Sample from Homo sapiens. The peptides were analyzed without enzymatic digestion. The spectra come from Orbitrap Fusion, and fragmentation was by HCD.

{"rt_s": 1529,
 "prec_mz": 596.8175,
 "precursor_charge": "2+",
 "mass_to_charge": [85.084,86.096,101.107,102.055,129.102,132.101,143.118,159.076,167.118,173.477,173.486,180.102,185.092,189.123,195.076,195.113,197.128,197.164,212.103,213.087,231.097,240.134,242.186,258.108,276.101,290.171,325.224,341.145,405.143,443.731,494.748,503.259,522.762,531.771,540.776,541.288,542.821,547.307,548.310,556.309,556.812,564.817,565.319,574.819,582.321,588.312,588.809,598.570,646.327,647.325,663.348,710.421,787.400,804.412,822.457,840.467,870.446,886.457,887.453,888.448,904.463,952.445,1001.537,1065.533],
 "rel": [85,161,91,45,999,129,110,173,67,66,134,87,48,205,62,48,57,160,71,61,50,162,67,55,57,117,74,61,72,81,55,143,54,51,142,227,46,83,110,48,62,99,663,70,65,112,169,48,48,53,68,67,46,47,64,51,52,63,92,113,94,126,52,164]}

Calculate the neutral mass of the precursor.
1191.620 Da [(m/z − 1.00728) × 2].

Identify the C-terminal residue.
Residue: leucine or isoleucine (L/I).

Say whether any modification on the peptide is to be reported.
Yes; oxidation on M3.

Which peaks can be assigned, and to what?
132.101 y1, 189.123 y2, 290.171 y3, 547.307 y5, 804.412 y7, 242.186 b2, 646.327 b5, 887.453 y8-CH4SO, 325.224 b3-CH4SO, 582.321 b5-CH4SO, 710.421 b6-CH4SO, 522.762 b9-NH3(2+), 101.107 a1, 564.817 p-CH4SO(2+), 86.096 immonium L/I, 102.055 immonium E

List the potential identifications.
KLM(ox)QEKETGL
Confidence: very strong

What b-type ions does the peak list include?
b2 and b5.